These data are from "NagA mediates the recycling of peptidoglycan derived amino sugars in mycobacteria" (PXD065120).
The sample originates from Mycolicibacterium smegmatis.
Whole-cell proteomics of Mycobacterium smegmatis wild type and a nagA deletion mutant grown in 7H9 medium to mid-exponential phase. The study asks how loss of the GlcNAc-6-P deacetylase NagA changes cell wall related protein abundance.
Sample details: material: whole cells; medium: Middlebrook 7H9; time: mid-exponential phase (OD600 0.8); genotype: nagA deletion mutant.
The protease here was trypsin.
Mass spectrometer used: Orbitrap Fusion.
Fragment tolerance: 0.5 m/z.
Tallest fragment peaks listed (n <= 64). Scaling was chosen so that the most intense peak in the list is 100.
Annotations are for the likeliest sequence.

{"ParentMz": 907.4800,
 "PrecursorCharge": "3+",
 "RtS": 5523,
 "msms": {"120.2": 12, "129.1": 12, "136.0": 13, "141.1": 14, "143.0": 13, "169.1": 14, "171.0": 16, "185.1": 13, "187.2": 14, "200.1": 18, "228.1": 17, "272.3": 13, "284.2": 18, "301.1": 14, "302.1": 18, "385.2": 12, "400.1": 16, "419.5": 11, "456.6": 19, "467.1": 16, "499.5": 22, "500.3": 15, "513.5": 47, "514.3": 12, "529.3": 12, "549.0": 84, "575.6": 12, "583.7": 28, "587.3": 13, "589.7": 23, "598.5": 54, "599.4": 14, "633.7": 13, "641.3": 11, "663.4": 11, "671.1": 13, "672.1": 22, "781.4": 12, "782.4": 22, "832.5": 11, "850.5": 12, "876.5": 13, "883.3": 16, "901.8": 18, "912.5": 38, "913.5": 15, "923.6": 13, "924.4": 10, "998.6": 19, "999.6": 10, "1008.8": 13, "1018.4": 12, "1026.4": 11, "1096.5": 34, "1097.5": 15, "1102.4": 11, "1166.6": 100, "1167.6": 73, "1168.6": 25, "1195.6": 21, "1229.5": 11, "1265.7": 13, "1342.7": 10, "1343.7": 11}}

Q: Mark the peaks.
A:
301.1,y3
400.1,y4
529.3,y5
782.4,y8
883.3,y9
998.6,y10
1166.6,y12
583.7,y12^2
1265.7,y13
912.5,b10
513.5,b11^2
549.0,b12^2
1195.6,b13
598.5,b13^2
1342.7,b14
672.1,b14^2
1018.4,b21^2
129.1,y1-H2O
284.2,y3-NH3
1096.5,b12 or b23^2
901.8,precursor-H2O^3
120.2,imm F
913.5,b10 13C
999.6,y10 13C
1167.6,y12 13C

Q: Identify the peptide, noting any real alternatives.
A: TRPADADGAGIAVFLVPADTPGVEVGPK [very high]

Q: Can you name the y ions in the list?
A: y3, y4, y5, y8, y9, y10, y12 and y13.

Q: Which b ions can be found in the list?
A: b10, b11, b12, b13, b14 and b21.

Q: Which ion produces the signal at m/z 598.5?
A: m/z 598.5 is b13^2: the first 13 residues (TRPADADGAGIAV), charge 2+.